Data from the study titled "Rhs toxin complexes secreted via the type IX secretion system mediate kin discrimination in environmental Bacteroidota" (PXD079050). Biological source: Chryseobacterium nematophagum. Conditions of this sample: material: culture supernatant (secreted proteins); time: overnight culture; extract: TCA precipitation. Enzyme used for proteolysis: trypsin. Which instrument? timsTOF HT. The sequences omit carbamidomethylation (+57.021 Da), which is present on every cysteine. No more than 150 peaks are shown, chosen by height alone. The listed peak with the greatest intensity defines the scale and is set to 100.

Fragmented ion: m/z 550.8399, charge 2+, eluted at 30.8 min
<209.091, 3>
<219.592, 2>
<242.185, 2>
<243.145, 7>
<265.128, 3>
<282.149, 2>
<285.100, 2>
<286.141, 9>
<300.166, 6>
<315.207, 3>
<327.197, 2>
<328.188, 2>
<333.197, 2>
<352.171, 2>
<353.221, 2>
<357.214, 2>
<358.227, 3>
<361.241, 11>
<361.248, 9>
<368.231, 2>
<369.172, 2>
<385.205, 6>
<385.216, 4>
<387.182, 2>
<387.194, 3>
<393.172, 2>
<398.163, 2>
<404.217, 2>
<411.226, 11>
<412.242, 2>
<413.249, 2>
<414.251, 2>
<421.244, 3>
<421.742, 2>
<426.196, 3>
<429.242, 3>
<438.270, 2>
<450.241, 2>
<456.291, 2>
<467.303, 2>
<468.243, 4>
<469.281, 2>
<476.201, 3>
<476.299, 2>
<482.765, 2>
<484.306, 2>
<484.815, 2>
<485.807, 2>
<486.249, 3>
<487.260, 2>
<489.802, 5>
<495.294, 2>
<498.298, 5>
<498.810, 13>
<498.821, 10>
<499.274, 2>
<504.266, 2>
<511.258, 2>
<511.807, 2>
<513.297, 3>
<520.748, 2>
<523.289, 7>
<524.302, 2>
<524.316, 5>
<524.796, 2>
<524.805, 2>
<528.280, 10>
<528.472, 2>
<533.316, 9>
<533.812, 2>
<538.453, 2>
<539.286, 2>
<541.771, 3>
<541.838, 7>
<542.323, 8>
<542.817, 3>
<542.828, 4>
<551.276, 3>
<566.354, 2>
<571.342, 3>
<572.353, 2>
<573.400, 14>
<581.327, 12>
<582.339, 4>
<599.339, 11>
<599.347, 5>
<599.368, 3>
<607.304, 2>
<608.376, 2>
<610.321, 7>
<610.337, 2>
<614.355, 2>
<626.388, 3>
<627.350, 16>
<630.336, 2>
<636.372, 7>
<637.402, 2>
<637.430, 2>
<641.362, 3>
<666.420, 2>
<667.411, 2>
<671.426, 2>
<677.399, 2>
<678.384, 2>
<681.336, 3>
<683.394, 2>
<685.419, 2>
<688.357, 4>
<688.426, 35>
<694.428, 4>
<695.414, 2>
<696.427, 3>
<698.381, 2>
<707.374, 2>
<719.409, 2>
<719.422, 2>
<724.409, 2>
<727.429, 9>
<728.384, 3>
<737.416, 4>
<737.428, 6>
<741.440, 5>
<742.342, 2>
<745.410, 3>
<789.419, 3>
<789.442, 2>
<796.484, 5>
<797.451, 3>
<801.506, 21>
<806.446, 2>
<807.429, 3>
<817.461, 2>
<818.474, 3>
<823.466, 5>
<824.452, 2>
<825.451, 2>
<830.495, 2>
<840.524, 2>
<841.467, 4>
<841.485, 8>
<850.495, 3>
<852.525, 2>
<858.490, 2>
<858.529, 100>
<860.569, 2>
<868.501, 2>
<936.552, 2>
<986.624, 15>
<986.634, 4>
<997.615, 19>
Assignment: NKGIDVITIK - 0.99
PTMs: none | Elemental formula: C49H89N13O15 | Mass error: +4.7 ppm | Bonds covered: 8 of 9 | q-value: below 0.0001 | Precursor neutral mass: 1099.665 Da | Order not fixed by the main ion series: I9-K10
Assigned peaks: 242.185: y2-H2O | 243.145: b2 | 286.141: internal GID | 300.166: b3 | 328.188: internal IDV | 361.248: y3 | 412.242: b8-H2O^2+ | 413.249: b4 | 421.244: b8^2+ | 421.742: b8^2+ isotope | 469.281: b9-NH3^2+ | 484.815: y9-H2O^2+ | 511.258: b5-NH3 | 528.280: b5 | 541.838: p-H2O^2+ | 542.323: p-NH3^2+ | 542.828: p-NH3^2+ isotope | 573.400: y5 | 610.321: b6-NH3 | 627.350: b6 | 688.426: y6 | 801.506: y7 | 823.466: b8-H2O | 824.452: b8-NH3 | 825.451: b8-NH3 isotope | 840.524: y8-H2O | 841.485: b8 | 858.529: y8 | 936.552: b9-H2O | 986.624: y9